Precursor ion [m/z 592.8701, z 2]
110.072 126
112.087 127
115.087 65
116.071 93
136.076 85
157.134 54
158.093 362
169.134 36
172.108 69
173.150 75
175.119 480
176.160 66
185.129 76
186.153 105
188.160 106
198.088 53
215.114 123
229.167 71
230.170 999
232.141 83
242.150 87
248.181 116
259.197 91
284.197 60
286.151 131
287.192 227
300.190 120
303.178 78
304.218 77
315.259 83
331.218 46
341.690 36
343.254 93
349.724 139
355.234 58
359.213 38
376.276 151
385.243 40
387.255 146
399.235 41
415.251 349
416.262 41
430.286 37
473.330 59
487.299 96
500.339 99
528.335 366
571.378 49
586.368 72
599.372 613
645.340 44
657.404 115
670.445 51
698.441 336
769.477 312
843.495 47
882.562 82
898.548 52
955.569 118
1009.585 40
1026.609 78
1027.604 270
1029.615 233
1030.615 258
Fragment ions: 112.087 (imm. R-NH3), 157.134 (LA-CO internal), 158.093 (y1-NH3), 175.119 (y1), 185.129 (LA internal), 215.114 (y2-NH3), 230.170 (tag ion), 232.141 (y2), 242.150 (QL internal), 259.197 (a1), 284.197 (LAV internal), 286.151 (y3-NH3), 287.192 (b1), 303.178 (y3), 355.234 (LAVA internal), 387.255 (a2), 399.235 (y4-NH3), 415.251 (b2), 416.262 (y4), 487.299 (y5), 500.339 (a3), 528.335 (b3), 571.378 (a4), 586.368 (y6), 599.372 (b4), 657.404 (y7), 670.445 (a5), 698.441 (b5), 769.477 (b6), 882.562 (b7), 898.548 (y9)
Best match: (tmt)-GQLAVALAGR
P(correct): 0.99
Modified residues: a TMT 6/10/11-plex tag on the N-terminus
Molecular formula: C49[13C]4H94N15[15N]O14
Monoisotopic mass: 1183.7240 Da
Precursor mass error: +1.4 ppm
Matched intensity: 66%
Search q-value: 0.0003
Species: Emiliania huxleyi
Neutral mass: 1183.726 Da

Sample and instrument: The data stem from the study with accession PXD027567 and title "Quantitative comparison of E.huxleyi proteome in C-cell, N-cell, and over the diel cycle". Sample origin: Emiliania huxleyi. The peptides result from digestion with trypsin. Precursors were fragmented using HCD; instrument: Q Exactive HF.